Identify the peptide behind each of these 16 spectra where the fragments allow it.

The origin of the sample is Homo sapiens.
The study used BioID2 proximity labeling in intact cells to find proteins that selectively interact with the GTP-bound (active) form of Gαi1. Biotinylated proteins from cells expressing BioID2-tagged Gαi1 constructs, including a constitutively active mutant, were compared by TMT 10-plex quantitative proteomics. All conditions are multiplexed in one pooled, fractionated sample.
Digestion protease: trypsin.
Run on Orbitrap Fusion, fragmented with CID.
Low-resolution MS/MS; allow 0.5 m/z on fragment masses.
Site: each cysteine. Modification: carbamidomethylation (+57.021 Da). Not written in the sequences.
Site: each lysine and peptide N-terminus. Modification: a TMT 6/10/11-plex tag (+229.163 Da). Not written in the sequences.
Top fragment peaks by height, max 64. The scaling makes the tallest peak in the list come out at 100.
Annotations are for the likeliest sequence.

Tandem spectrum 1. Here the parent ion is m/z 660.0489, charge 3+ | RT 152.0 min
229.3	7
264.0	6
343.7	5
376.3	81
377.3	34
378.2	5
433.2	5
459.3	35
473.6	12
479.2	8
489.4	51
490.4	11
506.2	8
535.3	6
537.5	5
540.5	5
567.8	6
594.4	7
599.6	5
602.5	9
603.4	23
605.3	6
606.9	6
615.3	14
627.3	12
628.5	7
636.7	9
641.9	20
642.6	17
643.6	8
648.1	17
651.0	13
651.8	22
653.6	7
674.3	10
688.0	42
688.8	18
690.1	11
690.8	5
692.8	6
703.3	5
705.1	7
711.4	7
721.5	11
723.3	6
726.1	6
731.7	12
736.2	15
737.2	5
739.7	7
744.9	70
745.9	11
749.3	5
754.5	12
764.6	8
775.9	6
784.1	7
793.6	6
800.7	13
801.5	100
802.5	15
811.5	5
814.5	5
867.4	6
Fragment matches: nothing assigned
Top candidate: not identified
Measured neutral mass: 1977.125 Da

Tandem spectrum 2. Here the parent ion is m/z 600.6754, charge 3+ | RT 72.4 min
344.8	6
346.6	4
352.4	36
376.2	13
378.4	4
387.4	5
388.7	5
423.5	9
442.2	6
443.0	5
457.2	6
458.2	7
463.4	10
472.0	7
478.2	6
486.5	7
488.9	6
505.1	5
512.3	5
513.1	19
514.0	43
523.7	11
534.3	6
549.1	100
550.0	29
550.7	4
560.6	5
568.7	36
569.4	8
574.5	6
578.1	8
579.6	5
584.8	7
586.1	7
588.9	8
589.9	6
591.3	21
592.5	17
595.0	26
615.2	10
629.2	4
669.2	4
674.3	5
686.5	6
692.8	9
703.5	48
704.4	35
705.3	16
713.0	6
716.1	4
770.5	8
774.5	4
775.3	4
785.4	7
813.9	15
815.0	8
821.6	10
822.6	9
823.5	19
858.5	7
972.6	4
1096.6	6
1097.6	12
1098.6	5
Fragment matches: nothing assigned
Top candidate: unknown
Measured neutral mass: 1799.004 Da

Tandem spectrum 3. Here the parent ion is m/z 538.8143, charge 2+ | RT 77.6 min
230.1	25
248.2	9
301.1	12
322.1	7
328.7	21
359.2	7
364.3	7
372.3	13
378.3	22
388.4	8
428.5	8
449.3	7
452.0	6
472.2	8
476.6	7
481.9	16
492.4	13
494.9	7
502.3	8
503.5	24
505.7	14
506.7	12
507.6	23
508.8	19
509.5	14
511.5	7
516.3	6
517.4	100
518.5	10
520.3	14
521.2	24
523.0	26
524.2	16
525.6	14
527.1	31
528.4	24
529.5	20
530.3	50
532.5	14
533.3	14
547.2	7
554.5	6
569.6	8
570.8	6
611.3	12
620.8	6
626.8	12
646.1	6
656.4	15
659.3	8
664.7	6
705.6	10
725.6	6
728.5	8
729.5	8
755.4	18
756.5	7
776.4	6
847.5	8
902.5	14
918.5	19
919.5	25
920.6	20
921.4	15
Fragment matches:
322.1,y(2)
776.4,y(6)
301.1,b(1)
372.3,b(2)
509.5,b(3)
656.4,b(4)
755.4,b(5)
902.5,b(6)
756.5,b(5) isotope
Top candidate: AAHFVFR
Reliability: fair
Measured neutral mass: 1075.614 Da

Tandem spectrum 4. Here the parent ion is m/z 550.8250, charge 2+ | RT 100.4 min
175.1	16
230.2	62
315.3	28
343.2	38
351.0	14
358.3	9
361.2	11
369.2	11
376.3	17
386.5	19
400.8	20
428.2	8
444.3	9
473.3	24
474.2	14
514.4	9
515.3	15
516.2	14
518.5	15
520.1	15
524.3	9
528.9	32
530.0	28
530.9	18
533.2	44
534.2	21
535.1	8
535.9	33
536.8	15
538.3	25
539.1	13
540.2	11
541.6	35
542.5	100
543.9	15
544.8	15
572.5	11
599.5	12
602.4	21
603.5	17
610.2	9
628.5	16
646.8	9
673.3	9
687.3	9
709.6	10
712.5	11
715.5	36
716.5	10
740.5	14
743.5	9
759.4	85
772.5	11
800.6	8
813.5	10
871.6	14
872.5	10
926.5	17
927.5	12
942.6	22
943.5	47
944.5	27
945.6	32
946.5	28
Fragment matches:
175.1,y(1)
740.5,y(6)
361.2,b(1)
602.4,b(3)
715.5,b(4)
926.5,b(6)
369.2,y(3)-NH3
541.6,prec-H2O²⁺
716.5,b(4) isotope
927.5,b(6) isotope
Top candidate: MLQIPNR
Reliability: tentative
Measured neutral mass: 1099.635 Da

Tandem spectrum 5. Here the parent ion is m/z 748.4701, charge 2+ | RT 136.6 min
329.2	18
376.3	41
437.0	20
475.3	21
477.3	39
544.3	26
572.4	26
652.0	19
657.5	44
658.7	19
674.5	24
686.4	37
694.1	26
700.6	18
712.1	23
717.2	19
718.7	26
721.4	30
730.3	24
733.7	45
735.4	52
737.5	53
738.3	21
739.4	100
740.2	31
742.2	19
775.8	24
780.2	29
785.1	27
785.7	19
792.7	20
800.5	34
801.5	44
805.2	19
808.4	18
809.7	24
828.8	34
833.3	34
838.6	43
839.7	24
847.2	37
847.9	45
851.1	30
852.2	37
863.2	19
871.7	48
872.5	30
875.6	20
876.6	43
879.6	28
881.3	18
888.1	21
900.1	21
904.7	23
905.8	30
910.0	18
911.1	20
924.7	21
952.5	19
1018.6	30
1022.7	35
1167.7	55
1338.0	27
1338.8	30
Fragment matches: nothing assigned
Top candidate: no confident match
Measured neutral mass: 1494.926 Da

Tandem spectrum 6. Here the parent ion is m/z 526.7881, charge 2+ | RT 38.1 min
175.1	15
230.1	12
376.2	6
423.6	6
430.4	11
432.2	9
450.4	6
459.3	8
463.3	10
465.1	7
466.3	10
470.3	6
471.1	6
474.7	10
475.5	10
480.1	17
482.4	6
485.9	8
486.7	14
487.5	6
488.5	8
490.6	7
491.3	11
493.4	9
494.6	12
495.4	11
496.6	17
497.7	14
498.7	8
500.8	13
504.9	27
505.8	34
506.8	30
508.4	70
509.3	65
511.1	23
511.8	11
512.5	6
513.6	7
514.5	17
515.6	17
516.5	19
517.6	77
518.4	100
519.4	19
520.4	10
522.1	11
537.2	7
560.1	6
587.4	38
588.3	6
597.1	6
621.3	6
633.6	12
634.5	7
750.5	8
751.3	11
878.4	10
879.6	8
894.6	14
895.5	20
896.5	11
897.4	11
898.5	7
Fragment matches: nothing assigned
Top candidate: unidentified
Measured neutral mass: 1051.562 Da

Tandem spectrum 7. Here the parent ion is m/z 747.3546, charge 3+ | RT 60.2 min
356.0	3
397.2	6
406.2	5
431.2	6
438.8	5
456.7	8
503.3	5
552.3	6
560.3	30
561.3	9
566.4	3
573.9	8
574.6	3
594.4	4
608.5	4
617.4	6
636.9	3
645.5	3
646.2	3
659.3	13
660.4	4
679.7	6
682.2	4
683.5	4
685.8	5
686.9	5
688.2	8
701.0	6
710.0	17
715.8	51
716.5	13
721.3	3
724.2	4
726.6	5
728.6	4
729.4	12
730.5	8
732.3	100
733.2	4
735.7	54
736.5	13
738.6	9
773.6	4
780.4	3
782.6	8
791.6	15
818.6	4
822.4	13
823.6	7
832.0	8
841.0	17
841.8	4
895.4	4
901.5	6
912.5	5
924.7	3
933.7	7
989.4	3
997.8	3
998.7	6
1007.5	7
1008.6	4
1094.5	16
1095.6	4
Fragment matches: nothing assigned
Top candidate: unknown
Measured neutral mass: 2239.042 Da

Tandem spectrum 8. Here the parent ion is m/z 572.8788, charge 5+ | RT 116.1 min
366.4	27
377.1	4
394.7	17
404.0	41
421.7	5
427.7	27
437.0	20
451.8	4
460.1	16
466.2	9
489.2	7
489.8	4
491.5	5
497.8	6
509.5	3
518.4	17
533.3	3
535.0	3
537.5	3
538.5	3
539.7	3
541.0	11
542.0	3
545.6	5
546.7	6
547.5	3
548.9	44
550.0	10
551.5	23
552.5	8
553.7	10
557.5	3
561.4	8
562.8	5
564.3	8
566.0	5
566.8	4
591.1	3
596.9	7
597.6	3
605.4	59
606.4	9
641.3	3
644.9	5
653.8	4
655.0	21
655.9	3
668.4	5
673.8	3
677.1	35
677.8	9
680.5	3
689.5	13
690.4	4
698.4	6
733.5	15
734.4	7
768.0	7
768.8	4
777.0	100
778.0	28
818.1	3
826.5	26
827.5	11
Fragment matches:
680.5,y(5)
677.1,y(10)²⁺
733.5,y(11)²⁺
777.0,y(12)²⁺
518.4,y(12)³⁺
551.5,y(13)³⁺
548.9,b(7)²⁺
605.4,b(8)²⁺
655.0,b(9)²⁺
689.5,b(10)-H2O²⁺
466.2,y(7)²⁺ or b(10)³⁺
Top candidate: GIHFCHDLVSLCNFHNYDNLR
Reliability: good
Mods: only the fixed ones; Calculated mass: 2859.3536 Da; Error: +1.4 ppm; Measured neutral mass: 2859.358 Da

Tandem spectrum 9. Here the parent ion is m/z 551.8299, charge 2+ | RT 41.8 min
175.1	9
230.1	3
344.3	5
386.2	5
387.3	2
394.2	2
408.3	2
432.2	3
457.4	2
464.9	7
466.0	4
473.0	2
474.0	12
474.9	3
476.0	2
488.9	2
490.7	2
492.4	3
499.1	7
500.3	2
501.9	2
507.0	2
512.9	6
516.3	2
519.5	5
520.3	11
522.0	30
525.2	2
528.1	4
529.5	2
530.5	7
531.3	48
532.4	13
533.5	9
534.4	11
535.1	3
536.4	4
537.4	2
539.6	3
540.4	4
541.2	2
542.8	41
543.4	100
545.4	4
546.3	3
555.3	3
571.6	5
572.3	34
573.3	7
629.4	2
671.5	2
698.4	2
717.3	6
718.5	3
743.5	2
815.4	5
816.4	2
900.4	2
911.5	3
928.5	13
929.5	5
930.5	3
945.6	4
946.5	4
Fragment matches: nothing assigned
Top candidate: no confident match
Measured neutral mass: 1101.645 Da

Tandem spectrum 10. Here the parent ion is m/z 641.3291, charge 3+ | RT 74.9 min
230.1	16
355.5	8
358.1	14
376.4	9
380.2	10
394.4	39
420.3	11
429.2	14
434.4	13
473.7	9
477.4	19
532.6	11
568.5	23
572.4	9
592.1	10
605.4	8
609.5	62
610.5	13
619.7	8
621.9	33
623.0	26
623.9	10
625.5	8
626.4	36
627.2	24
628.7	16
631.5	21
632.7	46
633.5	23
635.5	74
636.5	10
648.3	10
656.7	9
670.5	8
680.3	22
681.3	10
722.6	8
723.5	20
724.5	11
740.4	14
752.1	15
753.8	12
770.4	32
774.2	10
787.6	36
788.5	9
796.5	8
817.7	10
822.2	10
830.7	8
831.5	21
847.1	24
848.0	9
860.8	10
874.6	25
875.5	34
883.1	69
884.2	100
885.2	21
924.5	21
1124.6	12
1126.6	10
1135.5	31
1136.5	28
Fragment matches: nothing assigned
Top candidate: unknown
Measured neutral mass: 1920.965 Da

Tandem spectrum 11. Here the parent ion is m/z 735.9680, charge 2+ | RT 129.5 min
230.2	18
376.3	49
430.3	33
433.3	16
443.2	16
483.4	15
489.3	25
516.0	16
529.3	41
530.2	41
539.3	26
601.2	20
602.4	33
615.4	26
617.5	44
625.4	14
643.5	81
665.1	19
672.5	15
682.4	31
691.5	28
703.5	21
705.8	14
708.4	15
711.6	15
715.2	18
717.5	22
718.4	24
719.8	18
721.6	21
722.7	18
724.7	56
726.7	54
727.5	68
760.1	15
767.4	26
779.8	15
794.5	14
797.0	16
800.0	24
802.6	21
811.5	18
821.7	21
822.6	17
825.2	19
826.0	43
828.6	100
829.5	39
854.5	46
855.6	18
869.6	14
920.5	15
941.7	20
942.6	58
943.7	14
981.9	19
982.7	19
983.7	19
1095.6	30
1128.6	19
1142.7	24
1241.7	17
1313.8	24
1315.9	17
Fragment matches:
376.3,y(1)
489.3,y(2)
602.4,y(3)
828.6,y(5)
941.7,y(6)
1142.7,y(8)
443.2,b(2)
530.2,b(3)
643.5,b(4)
869.6,b(6)
1095.6,b(8)
811.5,y(5)-NH3
625.4,b(4)-H2O
615.4,a(4)
726.7,prec-H2O²⁺
829.5,y(5) isotope
Top candidate: VNSLPEILK
Reliability: good
Mods: only the fixed ones; Calculated mass: 1469.9223 Da; Error: -0.6 ppm; Measured neutral mass: 1469.921 Da

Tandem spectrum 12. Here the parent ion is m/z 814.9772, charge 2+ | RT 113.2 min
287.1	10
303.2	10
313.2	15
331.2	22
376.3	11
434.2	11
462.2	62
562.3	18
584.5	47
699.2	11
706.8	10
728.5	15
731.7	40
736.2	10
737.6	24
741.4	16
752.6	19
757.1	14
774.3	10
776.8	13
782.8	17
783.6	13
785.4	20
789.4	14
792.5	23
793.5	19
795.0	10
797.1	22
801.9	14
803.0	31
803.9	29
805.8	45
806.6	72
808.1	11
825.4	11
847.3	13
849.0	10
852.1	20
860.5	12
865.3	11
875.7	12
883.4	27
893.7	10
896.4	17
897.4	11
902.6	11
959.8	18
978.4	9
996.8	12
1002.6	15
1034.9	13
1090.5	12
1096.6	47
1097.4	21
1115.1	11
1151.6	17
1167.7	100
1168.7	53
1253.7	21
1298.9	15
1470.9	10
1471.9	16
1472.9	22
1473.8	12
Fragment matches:
376.3,y(1)
860.5,y(5)
1167.7,y(8)
584.5,y(8)²⁺
331.2,b(1)
462.2,b(2)
883.4,b(6)
1253.7,b(9)
978.4,b(7)-H2O
303.2,a(1)
434.2,a(2)
741.4,a(5)
1096.6,a(8)
805.8,prec-H2O²⁺
1168.7,y(8) isotope
Top candidate: TMPPINLQEK
Reliability: tentative
Measured neutral mass: 1627.940 Da

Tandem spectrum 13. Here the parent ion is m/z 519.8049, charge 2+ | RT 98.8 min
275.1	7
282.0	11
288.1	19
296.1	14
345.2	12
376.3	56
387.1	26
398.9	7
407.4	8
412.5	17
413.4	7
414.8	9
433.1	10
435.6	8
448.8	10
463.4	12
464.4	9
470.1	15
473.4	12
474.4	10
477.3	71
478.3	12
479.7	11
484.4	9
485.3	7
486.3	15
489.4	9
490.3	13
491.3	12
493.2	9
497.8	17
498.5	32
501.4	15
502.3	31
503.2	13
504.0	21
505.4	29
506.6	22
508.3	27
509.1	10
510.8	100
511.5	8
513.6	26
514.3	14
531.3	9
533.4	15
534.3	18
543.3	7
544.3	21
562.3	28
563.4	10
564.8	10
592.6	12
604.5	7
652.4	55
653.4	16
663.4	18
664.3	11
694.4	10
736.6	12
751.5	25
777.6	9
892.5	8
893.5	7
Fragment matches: nothing assigned
Top candidate: unassigned
Measured neutral mass: 1037.595 Da

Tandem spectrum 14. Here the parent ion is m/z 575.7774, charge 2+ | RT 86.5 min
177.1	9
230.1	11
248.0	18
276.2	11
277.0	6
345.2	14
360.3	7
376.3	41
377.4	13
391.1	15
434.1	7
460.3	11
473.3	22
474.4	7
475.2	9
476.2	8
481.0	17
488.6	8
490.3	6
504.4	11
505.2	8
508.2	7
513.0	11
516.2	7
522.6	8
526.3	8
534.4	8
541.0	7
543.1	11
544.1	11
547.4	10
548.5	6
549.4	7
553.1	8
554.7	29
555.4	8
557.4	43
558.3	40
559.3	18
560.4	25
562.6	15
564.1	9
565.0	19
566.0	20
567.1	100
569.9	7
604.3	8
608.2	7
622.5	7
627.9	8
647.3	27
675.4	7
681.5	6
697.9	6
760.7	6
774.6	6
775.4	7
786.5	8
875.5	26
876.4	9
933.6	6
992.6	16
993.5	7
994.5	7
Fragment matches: nothing assigned
Top candidate: not identified
Measured neutral mass: 1149.540 Da

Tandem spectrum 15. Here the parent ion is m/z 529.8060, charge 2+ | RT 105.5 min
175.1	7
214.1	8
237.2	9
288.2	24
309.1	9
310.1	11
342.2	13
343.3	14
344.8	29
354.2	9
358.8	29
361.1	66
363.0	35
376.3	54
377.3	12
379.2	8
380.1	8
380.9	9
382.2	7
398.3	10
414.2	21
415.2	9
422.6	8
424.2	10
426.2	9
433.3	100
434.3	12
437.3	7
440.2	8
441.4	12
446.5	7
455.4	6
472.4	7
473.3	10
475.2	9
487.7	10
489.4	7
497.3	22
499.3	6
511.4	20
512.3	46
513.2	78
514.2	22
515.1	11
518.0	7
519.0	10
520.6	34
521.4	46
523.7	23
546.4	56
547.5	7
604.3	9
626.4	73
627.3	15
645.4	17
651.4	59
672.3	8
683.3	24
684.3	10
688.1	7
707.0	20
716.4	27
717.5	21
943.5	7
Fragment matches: nothing assigned
Top candidate: no reliable match
Measured neutral mass: 1057.597 Da

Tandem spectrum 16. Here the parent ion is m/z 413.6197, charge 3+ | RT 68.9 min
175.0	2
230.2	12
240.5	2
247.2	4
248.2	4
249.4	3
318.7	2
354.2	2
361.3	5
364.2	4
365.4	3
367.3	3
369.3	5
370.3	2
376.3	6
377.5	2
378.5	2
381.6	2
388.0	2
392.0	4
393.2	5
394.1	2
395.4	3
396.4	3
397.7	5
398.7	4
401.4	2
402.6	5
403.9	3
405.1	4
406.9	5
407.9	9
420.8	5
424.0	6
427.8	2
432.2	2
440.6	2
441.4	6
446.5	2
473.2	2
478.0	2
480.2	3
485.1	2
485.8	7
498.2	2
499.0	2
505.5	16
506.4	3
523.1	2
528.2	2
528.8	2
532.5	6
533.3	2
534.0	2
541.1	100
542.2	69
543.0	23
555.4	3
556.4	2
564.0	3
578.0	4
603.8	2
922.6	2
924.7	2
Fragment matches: nothing assigned
Top candidate: no confident match
Measured neutral mass: 1237.837 Da